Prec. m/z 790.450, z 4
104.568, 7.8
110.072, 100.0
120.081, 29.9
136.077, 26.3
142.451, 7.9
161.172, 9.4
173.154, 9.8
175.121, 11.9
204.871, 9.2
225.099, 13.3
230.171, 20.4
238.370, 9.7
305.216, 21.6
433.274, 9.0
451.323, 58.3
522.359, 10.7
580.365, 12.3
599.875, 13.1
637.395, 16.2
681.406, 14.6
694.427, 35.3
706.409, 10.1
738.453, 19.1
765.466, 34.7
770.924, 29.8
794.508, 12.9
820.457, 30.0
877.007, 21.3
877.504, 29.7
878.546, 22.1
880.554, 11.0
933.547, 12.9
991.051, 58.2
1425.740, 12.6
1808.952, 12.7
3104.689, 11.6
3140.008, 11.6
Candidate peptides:
- [TMTpro]-QC[Carbamidomethyl]LTDK[TMTpro]GEVLLDHYIAGWK[TMTpro]	99%
Elemental formula: C125[13C]21H231N29[15N]6O39S
Backbone bonds with an ion: 12 of 18
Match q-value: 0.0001
Protein match: Ceramide-1-phosphate transfer protein (Cptp, Q8BS40)
Position in protein: 19-37
Organism: Mus musculus
Observed mass: 3157.771 Da
Stretches of unproven order: C2-G7, H13-Y14
Annotated peaks:
110.072,H immonium
136.077,Y immonium
305.216,whole tag
433.274,b1
451.323,y1
637.395,y2
694.427,y3
706.409,b7 2+
765.466,y4
770.924,b8 2+
820.457,b9 2+
877.007,b10 2+
877.504,b10 2+ isotope
878.546,y5
933.547,b11 2+
991.051,b12 2+

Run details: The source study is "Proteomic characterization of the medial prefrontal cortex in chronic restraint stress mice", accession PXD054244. Taxon: Mus musculus. The sample: material: medial prefrontal cortex. Enzymatic digestion was performed using trypsin. The mass spectrometer used for acquisition was Orbitrap Fusion Lumos.